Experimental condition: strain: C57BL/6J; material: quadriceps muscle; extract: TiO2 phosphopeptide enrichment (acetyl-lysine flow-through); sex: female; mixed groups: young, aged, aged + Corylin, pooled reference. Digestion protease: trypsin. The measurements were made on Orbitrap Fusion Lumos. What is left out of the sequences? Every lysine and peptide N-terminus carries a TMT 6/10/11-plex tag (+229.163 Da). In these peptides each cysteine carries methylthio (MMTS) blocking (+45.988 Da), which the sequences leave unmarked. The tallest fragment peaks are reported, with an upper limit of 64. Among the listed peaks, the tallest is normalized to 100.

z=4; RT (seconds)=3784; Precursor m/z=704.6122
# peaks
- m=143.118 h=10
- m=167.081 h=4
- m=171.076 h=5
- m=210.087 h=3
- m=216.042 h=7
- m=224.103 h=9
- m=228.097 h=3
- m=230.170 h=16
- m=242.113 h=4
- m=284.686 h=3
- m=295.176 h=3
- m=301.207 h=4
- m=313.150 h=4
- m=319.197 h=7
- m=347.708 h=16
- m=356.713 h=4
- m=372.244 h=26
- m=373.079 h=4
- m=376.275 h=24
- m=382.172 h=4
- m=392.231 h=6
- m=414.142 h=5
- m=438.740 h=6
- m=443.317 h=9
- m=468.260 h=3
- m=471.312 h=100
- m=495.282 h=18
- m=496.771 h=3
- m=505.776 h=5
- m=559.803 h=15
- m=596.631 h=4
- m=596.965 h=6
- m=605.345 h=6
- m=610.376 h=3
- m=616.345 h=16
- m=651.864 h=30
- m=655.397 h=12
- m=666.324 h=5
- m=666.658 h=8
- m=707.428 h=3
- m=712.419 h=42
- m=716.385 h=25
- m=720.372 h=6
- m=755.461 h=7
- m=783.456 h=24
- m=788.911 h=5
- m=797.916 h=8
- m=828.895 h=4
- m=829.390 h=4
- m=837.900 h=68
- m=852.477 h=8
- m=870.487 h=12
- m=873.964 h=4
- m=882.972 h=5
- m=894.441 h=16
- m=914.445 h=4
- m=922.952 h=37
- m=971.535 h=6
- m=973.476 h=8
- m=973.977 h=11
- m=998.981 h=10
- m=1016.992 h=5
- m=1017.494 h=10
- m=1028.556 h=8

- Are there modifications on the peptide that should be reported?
  Yes. Modification list: phosphorylation on Y12.

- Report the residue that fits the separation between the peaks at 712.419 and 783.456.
  The interval measures 71.037 and matches alanine (A), residue mass 71.037.

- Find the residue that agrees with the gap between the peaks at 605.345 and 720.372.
  It works out to 115.027, which fits aspartate (D) (residue mass 115.027).

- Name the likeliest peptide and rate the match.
  1) AAVPSGASTGIY[Phospho]EALELRDNDK	99%

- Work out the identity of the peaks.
  b3 at 471.312 | y11(2+) at 837.900 | b6 at 712.419 | y13(2+) at 922.952 | y9(2+) at 651.864 | b2 at 372.244 | y10(2+) at 716.385 | b7 at 783.456 | y1 at 376.275 | y6(2+) at 495.282 | cleaved tag at 230.170 | y12(2+) at 894.441 | y8(2+) at 616.345 | y7(2+) at 559.803 | b8 at 870.487 | b5 at 655.397 | y14(2+) 13C at 973.977 | y15(2+) 13C at 1017.494 | a3 at 443.317 | internal-PSG-H2O at 224.103 | b10 at 1028.556 | b8-H2O at 852.477 | y14(2+) at 973.476 | a7 at 755.461 | immonium Y(ph) at 216.042 | y5(2+) at 438.740 | y3 at 605.345 | y4 at 720.372 | y12(3+) 13C at 596.965 | b9 at 971.535 | internal-GIY[Phospho] at 414.142 | y15(2+) at 1016.992 | y11-NH3(2+) at 829.390 | internal-Y[Phospho]E at 373.079 | y13-NH3(2+) at 914.445 | y12(3+) at 596.631 | y11-H2O(2+) at 828.895 | b1 at 301.207 | internal-PSGA at 313.150 | internal-PSG at 242.113

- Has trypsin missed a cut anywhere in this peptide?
  The sequence shows 1: after R18.